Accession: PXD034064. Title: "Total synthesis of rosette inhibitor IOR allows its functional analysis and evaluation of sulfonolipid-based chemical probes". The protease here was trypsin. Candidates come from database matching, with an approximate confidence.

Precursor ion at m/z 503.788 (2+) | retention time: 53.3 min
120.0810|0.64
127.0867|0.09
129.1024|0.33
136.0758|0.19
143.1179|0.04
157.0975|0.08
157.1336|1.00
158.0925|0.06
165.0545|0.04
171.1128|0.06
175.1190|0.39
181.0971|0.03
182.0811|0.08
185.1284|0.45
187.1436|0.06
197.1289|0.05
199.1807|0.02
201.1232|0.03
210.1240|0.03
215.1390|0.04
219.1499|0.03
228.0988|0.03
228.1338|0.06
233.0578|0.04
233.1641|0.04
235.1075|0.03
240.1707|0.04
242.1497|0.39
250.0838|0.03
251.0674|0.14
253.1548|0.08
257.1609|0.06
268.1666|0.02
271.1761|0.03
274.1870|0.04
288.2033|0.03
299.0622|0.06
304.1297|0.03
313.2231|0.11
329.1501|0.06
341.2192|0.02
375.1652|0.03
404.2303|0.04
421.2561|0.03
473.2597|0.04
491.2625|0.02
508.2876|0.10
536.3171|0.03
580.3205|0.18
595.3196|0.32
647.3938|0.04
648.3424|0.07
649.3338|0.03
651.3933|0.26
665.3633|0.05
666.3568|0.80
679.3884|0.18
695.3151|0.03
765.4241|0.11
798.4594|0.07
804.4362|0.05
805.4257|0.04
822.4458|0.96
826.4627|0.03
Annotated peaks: {"175.1190": "y1 +R", "274.1870": "y2 +V", "421.2561": "y3 +F", "508.2876": "y4 +S", "595.3196": "y5 +S", "666.3568": "y6 +A", "765.4241": "y7 +V", "822.4458": "y8 +G", "185.1284": "b2 +AL", "242.1497": "b3 +G", "341.2192": "b4 +V", "158.0925": "y1-NH3", "257.1609": "y2-NH3", "404.2303": "y3-NH3", "491.2625": "y4-NH3", "648.3424": "y6-H2O", "649.3338": "y6-NH3", "804.4362": "y8-H2O", "805.4257": "y8-NH3", "157.1336": "a2", "313.2231": "a4", "129.1024": "internal-GV-CO", "143.1179": "internal-LG-CO", "157.0975": "internal-GV", "171.1128": "internal-LG", "228.1338": "internal-GVA", "235.1075": "internal-SF", "120.0810": "imm F"}
Ranking: {"ALGVASSFVR": "confident, 99%"}
Bond coverage: 8 of 9
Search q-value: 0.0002
Taxon: Salpingoeca rosetta
Order not shown by the fragments: A1-L2